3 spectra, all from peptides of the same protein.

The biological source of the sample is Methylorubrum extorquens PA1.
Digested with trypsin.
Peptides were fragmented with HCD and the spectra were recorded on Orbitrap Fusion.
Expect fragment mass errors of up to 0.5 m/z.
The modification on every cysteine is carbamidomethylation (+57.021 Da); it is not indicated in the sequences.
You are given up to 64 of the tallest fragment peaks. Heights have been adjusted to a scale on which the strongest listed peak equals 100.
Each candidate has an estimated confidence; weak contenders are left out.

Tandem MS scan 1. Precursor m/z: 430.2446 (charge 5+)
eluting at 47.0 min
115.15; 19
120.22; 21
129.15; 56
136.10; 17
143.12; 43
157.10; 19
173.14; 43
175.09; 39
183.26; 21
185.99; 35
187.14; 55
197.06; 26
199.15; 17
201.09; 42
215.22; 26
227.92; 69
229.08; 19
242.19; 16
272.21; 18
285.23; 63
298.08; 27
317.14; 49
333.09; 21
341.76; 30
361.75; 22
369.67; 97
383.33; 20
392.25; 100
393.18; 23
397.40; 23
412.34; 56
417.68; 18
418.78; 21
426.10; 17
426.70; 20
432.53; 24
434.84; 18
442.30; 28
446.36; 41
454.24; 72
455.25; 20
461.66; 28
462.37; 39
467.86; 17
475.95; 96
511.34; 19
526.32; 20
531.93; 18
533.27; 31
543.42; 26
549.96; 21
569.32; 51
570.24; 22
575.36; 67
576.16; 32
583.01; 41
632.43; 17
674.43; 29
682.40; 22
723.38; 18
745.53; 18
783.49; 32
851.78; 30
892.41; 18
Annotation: 175.09 -> y1 +R, 317.14 -> y3 +AA, 454.24 -> y4 +H, 569.32 -> y5 +D, 285.23 -> y5^2, 682.40 -> y6 +L, 341.76 -> y6^2, 783.49 -> y7 +T, 392.25 -> y7^2, 549.96 -> y10^2 +DTV, 136.10 -> b3^2 +KAA, 185.99 -> b4^2 +V, 526.32 -> b5 +R, 369.67 -> b7^2 +PD, 475.95 -> b9^2 +LV, 583.01 -> b11^2 +VD, 157.10 -> y1-H2O, 455.25 -> y4 isotope, 570.24 -> y5 isotope
Best candidate: KAAVRPDLVVDTVTLDHAAR
Confidence: almost certain, 99%

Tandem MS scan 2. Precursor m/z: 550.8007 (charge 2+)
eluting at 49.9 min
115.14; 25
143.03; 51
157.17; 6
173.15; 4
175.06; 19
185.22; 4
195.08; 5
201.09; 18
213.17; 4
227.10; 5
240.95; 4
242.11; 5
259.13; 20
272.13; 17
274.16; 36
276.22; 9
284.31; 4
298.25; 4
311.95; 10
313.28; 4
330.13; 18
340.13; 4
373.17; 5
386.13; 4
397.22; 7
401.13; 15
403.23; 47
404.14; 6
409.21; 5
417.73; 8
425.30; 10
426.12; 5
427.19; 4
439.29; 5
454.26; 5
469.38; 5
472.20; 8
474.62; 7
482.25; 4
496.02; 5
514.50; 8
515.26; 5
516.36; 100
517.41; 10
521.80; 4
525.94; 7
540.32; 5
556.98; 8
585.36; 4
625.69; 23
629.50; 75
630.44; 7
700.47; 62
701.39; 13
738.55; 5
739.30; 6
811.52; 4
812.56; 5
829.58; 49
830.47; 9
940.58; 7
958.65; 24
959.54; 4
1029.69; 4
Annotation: 175.06 -> y1 +R, 274.16 -> y2 +V, 403.23 -> y3 +E, 516.36 -> y4 +L, 629.50 -> y5 +L, 700.47 -> y6 +A, 829.58 -> y7 +E, 958.65 -> y8 +E, 1029.69 -> y9 +A, 143.03 -> b2 +AA, 272.13 -> b3 +E, 401.13 -> b4 +E, 472.20 -> b5 +A, 585.36 -> b6 +L, 157.17 -> y1-H2O, 386.13 -> y3-NH3, 811.52 -> y7-H2O, 940.58 -> y8-H2O, 454.26 -> b5-H2O, 115.14 -> a2, 373.17 -> a4, 404.14 -> y3 isotope, 517.41 -> y4 isotope, 630.44 -> y5 isotope, 701.39 -> y6 isotope, 830.47 -> y7 isotope, 959.54 -> y8 isotope
Best candidate: AAEEALLEVR
Confidence: almost certain, 99%

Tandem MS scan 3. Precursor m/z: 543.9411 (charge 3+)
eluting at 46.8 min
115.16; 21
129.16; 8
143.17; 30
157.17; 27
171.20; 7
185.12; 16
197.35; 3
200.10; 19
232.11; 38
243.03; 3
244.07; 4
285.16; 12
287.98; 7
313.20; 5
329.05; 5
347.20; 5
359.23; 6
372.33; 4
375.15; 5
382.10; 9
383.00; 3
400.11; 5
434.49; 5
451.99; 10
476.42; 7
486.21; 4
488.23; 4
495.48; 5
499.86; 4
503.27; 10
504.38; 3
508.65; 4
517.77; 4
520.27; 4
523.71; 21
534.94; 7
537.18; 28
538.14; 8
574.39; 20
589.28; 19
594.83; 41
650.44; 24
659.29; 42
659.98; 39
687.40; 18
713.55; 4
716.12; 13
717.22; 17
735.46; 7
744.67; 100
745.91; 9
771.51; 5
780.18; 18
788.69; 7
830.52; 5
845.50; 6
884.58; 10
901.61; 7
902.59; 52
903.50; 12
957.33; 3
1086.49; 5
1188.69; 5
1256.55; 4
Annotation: 232.11 -> y2 +GR, 347.20 -> y3 +D, 589.28 -> y5 +LE, 717.22 -> y6 +K, 359.23 -> y6^2, 830.52 -> y7 +L, 901.61 -> y8 +A, 537.18 -> y10^2 +GD, 1188.69 -> y11 +D, 594.83 -> y11^2, 659.29 -> y12^2 +E, 716.12 -> y13^2 +L, 744.67 -> y14^2 +G, 780.18 -> y15^2 +A, 143.17 -> b2 +AA, 200.10 -> b3 +G, 313.20 -> b4 +L, 499.86 -> y9-H2O^2, 650.44 -> y12-H2O^2, 735.46 -> y14-H2O^2, 115.16 -> a2, 285.16 -> a4, 157.17 -> y1-H2O or b4^2
Best candidate: AAGLEDGDALKLEDGR
Confidence: almost certain, 99%

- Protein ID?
  Urease accessory protein UreE (ureE, A0A1S1P7K5).

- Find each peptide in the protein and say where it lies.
  KAAVRPDLVVDTVTLDHAAR (10-29), AAGLEDGDALKLEDGR (51-66), AAEEALLEVR (72-81).

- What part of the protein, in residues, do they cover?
  Of the 208 residues in the protein, the peptides cover 46, or 22%.